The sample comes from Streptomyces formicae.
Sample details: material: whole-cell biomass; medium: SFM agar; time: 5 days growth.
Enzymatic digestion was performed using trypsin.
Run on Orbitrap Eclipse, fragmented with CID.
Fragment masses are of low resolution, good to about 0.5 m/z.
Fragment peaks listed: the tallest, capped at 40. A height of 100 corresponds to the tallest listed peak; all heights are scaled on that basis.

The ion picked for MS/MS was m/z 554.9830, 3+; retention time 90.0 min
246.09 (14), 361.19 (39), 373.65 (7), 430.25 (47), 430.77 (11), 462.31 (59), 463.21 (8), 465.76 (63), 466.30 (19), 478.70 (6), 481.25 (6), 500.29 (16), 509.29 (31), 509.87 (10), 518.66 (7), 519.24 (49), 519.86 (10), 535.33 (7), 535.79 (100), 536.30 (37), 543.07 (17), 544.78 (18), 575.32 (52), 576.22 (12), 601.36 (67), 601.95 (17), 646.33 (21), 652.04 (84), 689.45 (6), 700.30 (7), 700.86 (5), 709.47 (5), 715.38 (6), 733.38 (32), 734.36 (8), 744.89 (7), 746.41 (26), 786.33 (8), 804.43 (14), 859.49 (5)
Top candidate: (tmtpro)-AELAGLASALTDAR
Confidence: confident, 99%
Runners-up: none found
Modifications: a TMTpro tag on the N-terminus
Elemental formula: C65[13C]7H124N18[15N]2O24
Calculated monoisotopic mass: 1661.9273 Da
Protein match: DNA repair protein RecN (KY5_1680c, A0A291Q588)
Position in protein: 366-379
Protein's organism: Streptomyces formicae
Order taken from the database: A1-A4
What each peak is: y2 = 246.09 | y3 = 361.19 | y4 = 462.31 | y5 = 575.32 | y6 = 646.33 | y7 = 733.38 | y8 = 804.43 | b4 = 689.45 | b5 = 746.41 | b6 = 859.49 | b7^2 = 465.76 | b8^2 = 509.29 | b9^2 = 544.78 | b10^2 = 601.36 | b11^2 = 652.04 | b12^2 = 709.47 | b13^2 = 744.89 | y7-18 = 715.38 | y10-18^2 = 478.70 | b8-18^2 = 500.29 | b9-18^2 = 535.79 | b12-18^2 = 700.30 | y4 iso1 = 463.21 | y5 iso1 = 576.22 | y7 iso1 = 734.36